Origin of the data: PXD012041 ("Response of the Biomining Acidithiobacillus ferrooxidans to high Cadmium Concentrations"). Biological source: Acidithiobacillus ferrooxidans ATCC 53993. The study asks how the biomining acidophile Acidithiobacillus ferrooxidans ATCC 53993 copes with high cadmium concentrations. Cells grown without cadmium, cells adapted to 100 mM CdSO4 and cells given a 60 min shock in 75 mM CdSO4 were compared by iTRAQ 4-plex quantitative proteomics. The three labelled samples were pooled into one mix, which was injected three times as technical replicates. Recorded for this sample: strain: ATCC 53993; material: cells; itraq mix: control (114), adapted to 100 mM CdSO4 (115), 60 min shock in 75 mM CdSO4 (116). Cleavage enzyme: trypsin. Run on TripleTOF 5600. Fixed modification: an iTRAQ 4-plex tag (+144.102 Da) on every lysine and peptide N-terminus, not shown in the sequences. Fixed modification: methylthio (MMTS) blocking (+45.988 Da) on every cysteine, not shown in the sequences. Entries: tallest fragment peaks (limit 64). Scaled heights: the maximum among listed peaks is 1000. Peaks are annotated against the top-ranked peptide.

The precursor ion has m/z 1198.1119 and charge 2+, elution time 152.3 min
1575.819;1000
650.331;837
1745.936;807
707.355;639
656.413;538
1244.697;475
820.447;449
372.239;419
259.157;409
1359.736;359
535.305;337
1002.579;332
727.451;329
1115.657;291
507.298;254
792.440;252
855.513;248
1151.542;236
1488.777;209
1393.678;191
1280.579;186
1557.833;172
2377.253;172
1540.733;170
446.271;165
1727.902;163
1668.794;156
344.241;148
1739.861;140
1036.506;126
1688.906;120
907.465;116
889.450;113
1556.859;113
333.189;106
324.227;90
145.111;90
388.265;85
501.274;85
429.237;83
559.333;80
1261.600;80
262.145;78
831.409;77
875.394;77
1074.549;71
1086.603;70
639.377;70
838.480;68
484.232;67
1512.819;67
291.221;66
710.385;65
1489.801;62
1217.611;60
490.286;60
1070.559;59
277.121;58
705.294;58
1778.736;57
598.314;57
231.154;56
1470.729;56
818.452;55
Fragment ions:
| m/z | ion |
|---|---|
| 333.189 | y3 |
| 446.271 | y4 |
| 656.413 | y6 |
| 727.451 | y7 |
| 855.513 | y8 |
| 1002.579 | y9 |
| 1115.657 | y10 |
| 1244.697 | y11 |
| 1359.736 | y12 |
| 1488.777 | y13 |
| 1575.819 | y14 |
| 1688.906 | y15 |
| 1745.936 | y16 |
| 259.157 | b1 |
| 372.239 | b2 |
| 535.305 | b3 |
| 650.331 | b4 |
| 707.355 | b5 |
| 820.447 | b6 |
| 907.465 | b7 |
| 1036.506 | b8 |
| 1151.542 | b9 |
| 1280.579 | b10 |
| 1393.678 | b11 |
| 1540.733 | b12 |
| 1668.794 | b13 |
| 1739.861 | b14 |
| 639.377 | y6-NH3 |
| 838.480 | y8-NH3 |
| 1727.902 | y16-H2O |
| 889.450 | b7-H2O |
| 231.154 | a1 |
| 344.241 | a2 |
| 507.298 | a3 |
| 792.440 | a6 |
| 145.111 | tag ion |
Possible identities:
#1 NLYDGISEDELFQAPILASR (prob. 0.99)
Mods: only the fixed ones
Error: -4.0 ppm
Matched intensity: 83%